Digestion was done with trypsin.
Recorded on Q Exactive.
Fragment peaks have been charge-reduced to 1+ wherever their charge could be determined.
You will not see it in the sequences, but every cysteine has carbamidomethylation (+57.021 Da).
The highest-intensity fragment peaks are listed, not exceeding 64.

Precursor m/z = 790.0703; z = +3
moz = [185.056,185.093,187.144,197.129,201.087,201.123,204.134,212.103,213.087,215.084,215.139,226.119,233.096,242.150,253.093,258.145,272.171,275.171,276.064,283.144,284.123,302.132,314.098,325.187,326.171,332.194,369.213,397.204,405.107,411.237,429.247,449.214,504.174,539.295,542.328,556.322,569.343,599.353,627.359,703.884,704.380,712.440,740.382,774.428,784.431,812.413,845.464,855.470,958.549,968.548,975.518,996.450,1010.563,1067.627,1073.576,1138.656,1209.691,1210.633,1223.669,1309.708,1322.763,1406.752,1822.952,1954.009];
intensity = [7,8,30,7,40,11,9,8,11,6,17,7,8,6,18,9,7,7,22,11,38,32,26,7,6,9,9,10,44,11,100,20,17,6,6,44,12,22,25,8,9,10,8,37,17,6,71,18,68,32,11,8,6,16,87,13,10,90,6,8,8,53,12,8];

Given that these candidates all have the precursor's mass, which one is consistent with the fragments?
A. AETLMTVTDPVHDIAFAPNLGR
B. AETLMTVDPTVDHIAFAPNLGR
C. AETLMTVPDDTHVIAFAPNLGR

Candidate A.

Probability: 99%
Peak annotations:
- y5, 556.322
- y6, 627.359
- y7, 774.428
- y8, 845.464
- y9, 958.549
- y10, 1073.576
- y11, 1210.633
- y12, 1309.708
- y13, 1406.752
- y13 2+, 703.884
- y17, 1822.952
- y18, 1954.009
- b2, 201.087
- b3, 302.132
- y5-NH3, 539.295
- b3-H2O, 284.123
- b4-H2O, 397.204
- DP-CO internal, 185.093
- TL-CO internal, 187.144
- PV internal, 197.129
- TV internal, 201.123
- PN internal, 212.103
- DP internal, 213.087
- MT-H2O internal, 215.084
- TL internal, 215.139
- MT internal, 233.096
- HD internal, 253.093
- PNL internal, 325.187
- DPVH internal, 449.214
- y13 2+ M+1, 704.380